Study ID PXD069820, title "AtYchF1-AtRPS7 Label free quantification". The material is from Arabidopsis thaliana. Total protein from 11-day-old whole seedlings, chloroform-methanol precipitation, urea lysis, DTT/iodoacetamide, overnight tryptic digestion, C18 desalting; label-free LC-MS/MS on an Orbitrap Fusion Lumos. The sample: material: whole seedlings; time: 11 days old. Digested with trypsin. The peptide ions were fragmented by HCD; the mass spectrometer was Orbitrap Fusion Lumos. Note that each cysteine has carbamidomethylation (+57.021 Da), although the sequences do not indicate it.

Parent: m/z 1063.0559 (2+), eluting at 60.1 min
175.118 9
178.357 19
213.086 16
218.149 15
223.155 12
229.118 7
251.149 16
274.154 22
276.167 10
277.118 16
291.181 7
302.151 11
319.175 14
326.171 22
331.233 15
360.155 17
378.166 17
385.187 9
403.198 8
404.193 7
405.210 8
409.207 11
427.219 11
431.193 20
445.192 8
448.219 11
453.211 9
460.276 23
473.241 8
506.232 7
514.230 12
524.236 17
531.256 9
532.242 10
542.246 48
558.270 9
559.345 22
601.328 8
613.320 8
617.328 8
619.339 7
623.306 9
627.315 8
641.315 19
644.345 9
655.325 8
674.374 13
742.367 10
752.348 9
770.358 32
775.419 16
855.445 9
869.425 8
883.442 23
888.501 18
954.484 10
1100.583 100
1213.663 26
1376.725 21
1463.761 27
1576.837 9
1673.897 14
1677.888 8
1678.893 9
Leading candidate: [Carbamyl]-KFETLSYLPDLTDVELAK (prob. 0.50); alternatively K[Carbamyl]FETLSYLPDLTDVELAK (prob. 0.35)
Too few site-determining ions to place the modification firmly.
Neutral mass: 2124.097 Da
Fragment assignments, taking the likeliest candidate:
175.118 9 ?
178.357 19 ?
213.086 16 int. PD
218.149 15 y2
223.155 12 ?
229.118 7 int. DL
251.149 16 ?
274.154 22 ?
276.167 10 ?
277.118 16 int. FE
291.181 7 a2
302.151 11 b2-NH3
319.175 14 b2
326.171 22 int. LPD
331.233 15 y3
360.155 17 int. FET-H2O
378.166 17 int. FET
385.187 9 ?
403.198 8 ?
404.193 7 ?
405.210 8 ?
409.207 11 ?
427.219 11 int. PDLT
431.193 20 b3-NH3
445.192 8 int. DLTD
448.219 11 b3
453.211 9 ?
460.276 23 y4
473.241 8 ?
506.232 7 ?
514.230 12 ?
524.236 17 ?
531.256 9 b4-H2O
532.242 10 b4-NH3
542.246 48 int. PDLTD
558.270 9 ?
559.345 22 y5
601.328 8 ?
613.320 8 ?
617.328 8 ?
619.339 7 ?
623.306 9 ?
627.315 8 ?
641.315 19 int. PDLTDV
644.345 9 b5-H2O
655.325 8 ?
674.374 13 y6
742.367 10 ?
752.348 9 ?
770.358 32 ?
775.419 16 y7
855.445 9 ?
869.425 8 ?
883.442 23 ?
888.501 18 y8
954.484 10 b16++
1100.583 100 y10
1213.663 26 y11
1376.725 21 y12
1463.761 27 y13
1576.837 9 y14
1673.897 14 ?
1677.888 8 y15
1678.893 9 y15 isotope